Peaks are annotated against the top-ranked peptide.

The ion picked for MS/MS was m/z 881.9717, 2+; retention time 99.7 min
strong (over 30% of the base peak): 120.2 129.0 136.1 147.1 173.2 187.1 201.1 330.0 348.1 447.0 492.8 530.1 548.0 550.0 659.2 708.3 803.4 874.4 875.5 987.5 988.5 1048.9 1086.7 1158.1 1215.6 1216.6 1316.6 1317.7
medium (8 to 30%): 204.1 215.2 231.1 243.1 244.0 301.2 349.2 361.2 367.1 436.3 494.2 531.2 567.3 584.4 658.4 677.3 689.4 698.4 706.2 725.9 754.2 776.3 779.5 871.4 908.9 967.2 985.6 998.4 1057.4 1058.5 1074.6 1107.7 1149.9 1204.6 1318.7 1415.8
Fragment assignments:
120.2,F immonium
129.0,y1-H2O
147.1,y1
173.2,a2
201.1,b2
330.0,b3-H2O
348.1,b3
447.0,b4
494.2,y9++
530.1,b5-H2O
548.0,b5
584.4,y5-H2O
659.2,b6-H2O or y12++
677.3,b6
689.4,y6
708.3,y13++
776.3,b7
803.4,y7
871.4,b8-H2O
874.4,y8
875.5,y8 isotope
987.5,y9
988.5,y9 isotope
1057.4,b10-NH3
1074.6,b10
1086.7,y10
1215.6,y11
1216.6,y11 isotope
1316.6,y12
1317.7,y12 isotope
1415.8,y13
Match: (ac)-ASFVTEVLANSGRLEK
Est. probability: 99%
Modified residues: acetylation on the N-terminus
Theoretical neutral mass: 1761.9261 Da
Matched intensity: 62%
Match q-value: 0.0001
Observed mass: 1761.929 Da

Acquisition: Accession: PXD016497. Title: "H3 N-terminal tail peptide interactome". The origin of the sample is Xenopus laevis. The protein sample was treated with trypsin for digestion. Peptides were fragmented with HCD and the spectra were recorded on Orbitrap Fusion. The fragment scans are low resolution (about ±0.5 m/z).